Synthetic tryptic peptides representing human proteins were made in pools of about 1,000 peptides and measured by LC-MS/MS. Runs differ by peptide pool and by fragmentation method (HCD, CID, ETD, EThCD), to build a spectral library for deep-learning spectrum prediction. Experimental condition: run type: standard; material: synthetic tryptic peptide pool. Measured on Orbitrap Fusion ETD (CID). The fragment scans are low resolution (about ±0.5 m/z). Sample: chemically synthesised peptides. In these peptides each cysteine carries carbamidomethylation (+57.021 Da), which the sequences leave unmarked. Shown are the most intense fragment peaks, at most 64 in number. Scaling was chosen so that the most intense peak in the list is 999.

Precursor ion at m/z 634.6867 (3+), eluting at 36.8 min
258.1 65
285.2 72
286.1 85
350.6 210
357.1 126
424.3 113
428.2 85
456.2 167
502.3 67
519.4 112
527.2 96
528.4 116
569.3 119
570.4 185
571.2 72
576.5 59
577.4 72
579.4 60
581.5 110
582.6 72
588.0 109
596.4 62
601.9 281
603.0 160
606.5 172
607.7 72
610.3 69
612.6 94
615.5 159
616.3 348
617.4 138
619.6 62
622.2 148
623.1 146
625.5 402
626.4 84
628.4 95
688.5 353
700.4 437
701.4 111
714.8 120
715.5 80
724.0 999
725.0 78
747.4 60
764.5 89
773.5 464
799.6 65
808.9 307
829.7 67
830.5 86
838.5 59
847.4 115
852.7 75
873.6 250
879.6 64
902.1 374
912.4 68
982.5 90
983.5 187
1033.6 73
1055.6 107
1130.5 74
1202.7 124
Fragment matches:
y4: 502.3
y6 +PT: 700.4
y6^2: 350.6
y7 +F: 847.4
y7^2: 424.3
y9 +GE: 1033.6
y10^2 +K: 581.5
y12^2 +TL: 688.5
y13^2 +A: 724.0
y14^2 +V: 773.5
y15^2 +A: 808.9
y16^2 +E: 873.6
y17^2 +G: 902.1
b3 +VGE: 286.1
b4 +A: 357.1
b5 +V: 456.2
b6 +A: 527.2
b7 +T: 628.4
b11: 1055.6
b11^2: 528.4
b12 +F: 1202.7
y7-17: 830.5
y14-18^2: 764.5
b7-18: 610.3
b11-18^2: 519.4
a3: 258.1
a5: 428.2
b12^2 or y17^3: 601.9
y6 M+1: 701.4
Assignment: VGEAVATLKGEFPTLQNK
Est. probability: 90%
Mods: none
Molecular formula: C85H140N22O27
Monoisotopic mass: 1901.0258 Da
Mass error: +6.5 ppm
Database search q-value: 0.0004
Residues whose order the peaks leave open: G10-E11, P13-T14, L15-K18